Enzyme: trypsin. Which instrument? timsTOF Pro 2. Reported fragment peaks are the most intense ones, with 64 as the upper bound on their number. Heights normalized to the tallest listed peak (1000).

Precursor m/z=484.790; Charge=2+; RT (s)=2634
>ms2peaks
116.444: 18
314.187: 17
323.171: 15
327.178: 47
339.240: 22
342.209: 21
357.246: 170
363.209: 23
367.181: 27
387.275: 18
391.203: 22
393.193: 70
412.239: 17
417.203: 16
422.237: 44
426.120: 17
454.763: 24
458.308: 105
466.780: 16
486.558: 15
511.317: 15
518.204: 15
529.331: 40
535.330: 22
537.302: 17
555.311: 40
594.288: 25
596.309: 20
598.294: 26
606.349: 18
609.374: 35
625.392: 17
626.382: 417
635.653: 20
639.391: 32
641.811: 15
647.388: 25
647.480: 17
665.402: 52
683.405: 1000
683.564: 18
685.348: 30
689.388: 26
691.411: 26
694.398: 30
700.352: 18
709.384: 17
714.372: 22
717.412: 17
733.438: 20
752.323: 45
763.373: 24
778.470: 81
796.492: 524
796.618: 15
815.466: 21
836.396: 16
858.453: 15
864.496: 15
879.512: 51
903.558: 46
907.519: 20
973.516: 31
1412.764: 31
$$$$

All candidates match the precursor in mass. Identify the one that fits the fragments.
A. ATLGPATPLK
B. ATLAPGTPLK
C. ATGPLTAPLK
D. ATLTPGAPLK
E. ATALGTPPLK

A. Tally of matched b and y ions: 7 for A, 5 for B, 4 for C, 5 for D and 3 for E.

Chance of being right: 99%
Labelled peaks: 339.240 (y3-H2O), 342.209 (y7²⁺), 357.246 (y3), 422.237 (b5-H2O), 511.317 (y5-H2O), 529.331 (y5), 626.382 (y6), 665.402 (y7-H2O), 683.405 (y7), 709.384 (b8), 778.470 (y8-H2O), 796.492 (y8), 879.512 (y9-H2O)